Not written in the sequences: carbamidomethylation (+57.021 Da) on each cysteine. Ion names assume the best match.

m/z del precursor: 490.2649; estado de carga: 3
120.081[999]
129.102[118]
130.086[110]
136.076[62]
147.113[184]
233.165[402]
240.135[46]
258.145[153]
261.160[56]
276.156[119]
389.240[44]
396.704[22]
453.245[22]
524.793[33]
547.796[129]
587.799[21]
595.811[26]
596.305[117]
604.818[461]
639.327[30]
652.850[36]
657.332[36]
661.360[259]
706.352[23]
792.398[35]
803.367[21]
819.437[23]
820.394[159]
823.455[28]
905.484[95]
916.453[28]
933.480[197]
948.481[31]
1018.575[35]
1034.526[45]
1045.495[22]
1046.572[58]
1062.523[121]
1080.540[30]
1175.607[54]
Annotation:
Imm-F 120.081
y10++ 604.818
a2 233.165
y11++ 661.360
y1 147.113
y2-H2O 258.145
y9++ 547.796
y2 276.156
y1-H2O 129.102
y10-NH3++ 596.305
y1-NH3 130.086
Imm-Y 136.076
b2 261.160
y3 389.240
y11-NH3++ 652.850
b9 1080.540
y7 823.455
y10-H2O++ 595.811
Match: FLNDRLASYLEK
Probability correct: 0.99
Alternative assignments: none
PTMs: none
Monoisotopic mass: 1467.7722 Da
Precursor error: +0.5 ppm
Backbone bonds with an ion: 7 of 11
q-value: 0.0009
Measured neutral mass: 1467.773 Da
Residues the ladder does not order: D4-R5, L6-Y9

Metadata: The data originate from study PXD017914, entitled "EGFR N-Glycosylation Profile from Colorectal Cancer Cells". Derived from Homo sapiens. Sample conditions: material: EGFR immunoprecipitate from colorectal cancer cells (in-gel digest); extract: EGFR immunoprecipitation, ~170 kDa gel band. Cleaved with trypsin. Acquired on Orbitrap Fusion with HCD.